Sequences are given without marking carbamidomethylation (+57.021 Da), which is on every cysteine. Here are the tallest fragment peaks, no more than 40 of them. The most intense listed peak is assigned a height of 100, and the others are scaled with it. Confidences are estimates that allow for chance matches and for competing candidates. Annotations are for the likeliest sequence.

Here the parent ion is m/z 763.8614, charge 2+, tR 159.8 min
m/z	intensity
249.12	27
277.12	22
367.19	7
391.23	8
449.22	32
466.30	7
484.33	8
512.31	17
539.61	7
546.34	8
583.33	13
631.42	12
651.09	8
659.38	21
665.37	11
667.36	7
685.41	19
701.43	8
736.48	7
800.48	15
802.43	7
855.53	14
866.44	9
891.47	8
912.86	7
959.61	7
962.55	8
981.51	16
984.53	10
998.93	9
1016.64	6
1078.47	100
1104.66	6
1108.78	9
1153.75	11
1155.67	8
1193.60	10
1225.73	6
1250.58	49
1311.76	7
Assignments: 866.44 y(7), 981.51 y(8) +D, 1078.47 y(9) +P, 1193.60 y(10) +D, 1250.58 y(11) +G, 277.12 b(2) +YL, 449.22 b(4) +GD, 546.34 b(5) +P, 891.47 b(8) +DVM, 391.23 y(3)-H2O, 249.12 a(2)
Proposed peptide: YLGDPDVMNLMMK
Probability correct: 99%
Mods: none
Calculated monoisotopic mass: 1525.6979 Da
Bond coverage: 6 of 12
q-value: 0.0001
Protein's organism: Leishmania donovani

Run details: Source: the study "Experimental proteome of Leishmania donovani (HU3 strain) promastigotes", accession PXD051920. Sample origin: Leishmania donovani. The sample: strain: HU3; material: promastigote cells; time: mid-logarithmic growth phase; medium: RPMI with 10% fetal bovine serum and hemin. Digestion of the proteins employed trypsin. The instrument was LTQ Orbitrap Velos. MS2 resolution: low (0.5 m/z tolerance).